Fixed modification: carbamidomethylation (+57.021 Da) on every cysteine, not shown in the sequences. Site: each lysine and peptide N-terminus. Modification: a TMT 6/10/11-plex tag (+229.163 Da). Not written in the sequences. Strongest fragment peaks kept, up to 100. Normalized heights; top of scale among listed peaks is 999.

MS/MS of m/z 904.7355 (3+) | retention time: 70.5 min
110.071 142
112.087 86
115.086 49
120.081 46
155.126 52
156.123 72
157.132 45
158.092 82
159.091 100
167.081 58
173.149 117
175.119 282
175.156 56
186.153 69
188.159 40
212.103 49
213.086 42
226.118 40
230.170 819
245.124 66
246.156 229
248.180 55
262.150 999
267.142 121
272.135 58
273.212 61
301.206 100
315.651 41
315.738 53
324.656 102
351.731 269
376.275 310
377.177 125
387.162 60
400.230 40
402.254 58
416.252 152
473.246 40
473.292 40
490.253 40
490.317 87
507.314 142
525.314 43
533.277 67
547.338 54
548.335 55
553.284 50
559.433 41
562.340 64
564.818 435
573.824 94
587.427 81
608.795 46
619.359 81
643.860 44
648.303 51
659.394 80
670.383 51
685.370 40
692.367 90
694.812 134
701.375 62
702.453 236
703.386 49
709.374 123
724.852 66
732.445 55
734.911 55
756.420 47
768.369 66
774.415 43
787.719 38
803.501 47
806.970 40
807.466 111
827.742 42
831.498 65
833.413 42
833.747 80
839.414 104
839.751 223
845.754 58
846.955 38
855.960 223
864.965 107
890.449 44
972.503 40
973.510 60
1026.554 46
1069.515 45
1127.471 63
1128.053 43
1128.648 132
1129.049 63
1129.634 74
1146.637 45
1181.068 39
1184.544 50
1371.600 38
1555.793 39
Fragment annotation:
- 112.09: imm(R-NH3)
- 158.09: y1-NH3
- 159.09: imm(W)
- 175.12: y1
- 230.17: cleaved tag
- 245.12: y2-NH3
- 262.15: y2
- 267.14: y4++
- 315.65: y5-H2O++
- 324.66: y5++
- 351.73: b2++
- 377.18: y3
- 387.16: int(DDR)
- 416.25: b3++
- 533.28: y4
- 559.43: a1
- 564.82: b6-H3PO4++
- 587.43: b1
- 648.30: y5
- 694.81: y12-H3PO4++
- 702.45: b2
- 803.50: a3
- 831.50: b3
- 833.41: b10-H3PO4++
Assignment: KDELS(+79.97)DWS(+79.97)LAGEDDRDSR, probability 0.99
PTMs: phosphorylation on S5 and phosphorylation on S8
Calculated mass: 2711.1883 Da
Precursor mass error: -1.3 ppm
Share of listed intensity explained: 45%
Bond coverage: 8 of 17
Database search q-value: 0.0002
Source protein: RNA-binding protein FXR1 (FXR1, P51114)
Observed mass: 2711.185 Da

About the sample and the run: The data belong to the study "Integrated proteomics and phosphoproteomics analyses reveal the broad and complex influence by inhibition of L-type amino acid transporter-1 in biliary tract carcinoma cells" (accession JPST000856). The sample was taken from Homo sapiens. Sample details: strain: HuCCT1; material: biliary tract cancer cells; extract: IMAC phosphopeptide enrichment. The proteins were cleaved with trypsin. Which instrument? Q Exactive.